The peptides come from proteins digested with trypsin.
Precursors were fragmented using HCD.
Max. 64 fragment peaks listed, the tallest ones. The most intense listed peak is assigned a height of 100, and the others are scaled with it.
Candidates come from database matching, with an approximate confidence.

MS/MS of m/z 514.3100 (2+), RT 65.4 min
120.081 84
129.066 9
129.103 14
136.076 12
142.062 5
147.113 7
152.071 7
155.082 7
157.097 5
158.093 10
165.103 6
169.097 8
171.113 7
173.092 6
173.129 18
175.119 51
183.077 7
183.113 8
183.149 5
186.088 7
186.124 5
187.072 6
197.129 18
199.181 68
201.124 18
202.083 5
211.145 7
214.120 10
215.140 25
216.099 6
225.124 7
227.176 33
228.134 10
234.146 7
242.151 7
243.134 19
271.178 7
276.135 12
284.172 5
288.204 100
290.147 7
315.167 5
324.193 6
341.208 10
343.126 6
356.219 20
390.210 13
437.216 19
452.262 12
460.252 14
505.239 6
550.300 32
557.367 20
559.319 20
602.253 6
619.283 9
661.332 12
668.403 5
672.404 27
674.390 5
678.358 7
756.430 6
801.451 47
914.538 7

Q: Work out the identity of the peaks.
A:
- internal VG-CO, 129.103
- internal VG, 157.097
- y1-NH3, 158.093
- y1, 175.119
- a2, 199.181
- internal LE-CO, 215.140
- internal LE-H2O, 225.124
- b2, 227.176
- internal LE, 243.134
- y2-NH3, 271.178
- y2, 288.204
- b3, 356.219
- y4, 460.252
- y5, 559.319
- y6, 672.404
- y7, 801.451
- y8, 914.538

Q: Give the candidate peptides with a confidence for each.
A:
1. ILEIVGN[+0.9840]IR - 0.99

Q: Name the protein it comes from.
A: Coiled-coil domain-containing protein 22 (CCDC22, O60826), residues 497 to 505.

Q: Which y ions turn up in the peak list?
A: y1, y2, y4, y5, y6, y7 and y8.